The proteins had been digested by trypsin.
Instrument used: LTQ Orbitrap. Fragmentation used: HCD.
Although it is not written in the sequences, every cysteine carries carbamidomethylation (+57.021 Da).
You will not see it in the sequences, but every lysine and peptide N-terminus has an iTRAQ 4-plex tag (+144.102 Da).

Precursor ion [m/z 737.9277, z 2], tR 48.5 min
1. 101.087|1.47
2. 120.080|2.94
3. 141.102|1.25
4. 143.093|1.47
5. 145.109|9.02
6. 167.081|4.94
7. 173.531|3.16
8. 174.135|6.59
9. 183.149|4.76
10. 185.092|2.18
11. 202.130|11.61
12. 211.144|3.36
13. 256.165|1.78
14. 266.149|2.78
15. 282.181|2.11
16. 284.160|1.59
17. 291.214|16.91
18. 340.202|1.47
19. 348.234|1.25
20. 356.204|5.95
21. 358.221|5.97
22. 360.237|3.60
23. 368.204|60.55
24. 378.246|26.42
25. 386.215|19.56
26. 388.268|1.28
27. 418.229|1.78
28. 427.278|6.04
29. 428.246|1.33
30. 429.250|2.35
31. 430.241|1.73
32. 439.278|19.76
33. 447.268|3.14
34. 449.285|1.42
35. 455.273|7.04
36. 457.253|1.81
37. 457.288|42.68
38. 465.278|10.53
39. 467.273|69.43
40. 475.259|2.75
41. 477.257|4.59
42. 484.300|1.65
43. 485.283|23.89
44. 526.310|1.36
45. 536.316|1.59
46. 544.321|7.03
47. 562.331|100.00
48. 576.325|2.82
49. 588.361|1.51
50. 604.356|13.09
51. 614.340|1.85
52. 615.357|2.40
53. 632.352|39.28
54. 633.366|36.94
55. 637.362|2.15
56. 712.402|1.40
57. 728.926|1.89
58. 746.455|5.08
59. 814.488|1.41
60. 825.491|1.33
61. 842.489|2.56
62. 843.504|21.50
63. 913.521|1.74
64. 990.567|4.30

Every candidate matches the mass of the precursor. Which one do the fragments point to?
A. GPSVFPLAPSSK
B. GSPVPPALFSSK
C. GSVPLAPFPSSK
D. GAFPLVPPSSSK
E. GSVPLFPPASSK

Answer: A
A count of matched b and y ions gives 15 for A, 9 for B, 10 for C, 5 for D and 11 for E.

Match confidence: secure, 99%
Assignments: Imm-F (120.080), cleaved tag (145.109), internal PS-H2O (167.081), a1 (174.135), internal PL-CO (183.149), internal PS (185.092), b1 (202.130), internal PL (211.144), internal PSV-H2O (266.149), internal PLA (282.181), internal PSV (284.160), y1 (291.214), a3 (358.221), y2-H2O (360.237), b3-H2O (368.204), y2 (378.246), b3 (386.215), internal FPLA (429.250), y3-H2O (447.268), a4 (457.288), y3 (465.278), b4-H2O (467.273), b4 (485.283), y9-H2O(2+) (536.316), y4-H2O (544.321), y4 (562.331), a5 (604.356), b5-H2O (614.340), y5-H2O (615.357), b5 (632.352), y5 (633.366), y11(2+) (637.362), parent-H2O(2+) (728.926), y6 (746.455), a7 (814.488), y7-H2O (825.491), b7 (842.489), y7 (843.504), b8 (913.521), y8 (990.567)